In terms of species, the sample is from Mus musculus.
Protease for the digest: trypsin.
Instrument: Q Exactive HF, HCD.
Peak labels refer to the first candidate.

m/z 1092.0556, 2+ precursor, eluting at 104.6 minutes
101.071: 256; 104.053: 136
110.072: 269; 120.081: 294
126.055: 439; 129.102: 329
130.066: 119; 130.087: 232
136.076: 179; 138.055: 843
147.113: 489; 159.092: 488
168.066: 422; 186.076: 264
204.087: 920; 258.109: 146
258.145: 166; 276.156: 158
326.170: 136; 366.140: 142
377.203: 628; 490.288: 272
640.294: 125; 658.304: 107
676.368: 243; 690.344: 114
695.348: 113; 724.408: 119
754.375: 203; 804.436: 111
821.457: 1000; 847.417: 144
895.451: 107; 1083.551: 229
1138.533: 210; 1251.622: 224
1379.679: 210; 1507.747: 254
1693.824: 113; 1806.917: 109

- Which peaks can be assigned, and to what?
  y1 +K 147.113, y2 +E 276.156, y3 +T 377.203, y4 +I 490.288, y5 +W 676.368, y6 +Q 804.436, b7 895.451, b9 +NE 1138.533, b10 +L 1251.622, b11 +Q 1379.679, b11^2 690.344, b12 +Q 1507.747, b12^2 754.375, b13 +W 1693.824, b13^2 847.417, b14 +I 1806.917, y1-H2O 129.102, y1-NH3 130.087, y2-H2O 258.145, parent-NH3^2 1083.551, immonium Q 101.071, immonium M 104.053, immonium F 120.081, immonium W 159.092

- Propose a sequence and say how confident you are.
  FMLFREANELQQWITEK - almost certain

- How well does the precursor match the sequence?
  Computed m/z 1092.0513, giving +3.9 ppm error.

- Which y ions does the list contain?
  y1, y2, y3, y4, y5 and y6.

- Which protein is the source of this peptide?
  Spectrin alpha chain, non-erythrocytic 1 (Sptan1, P16546), residues 1094 to 1110.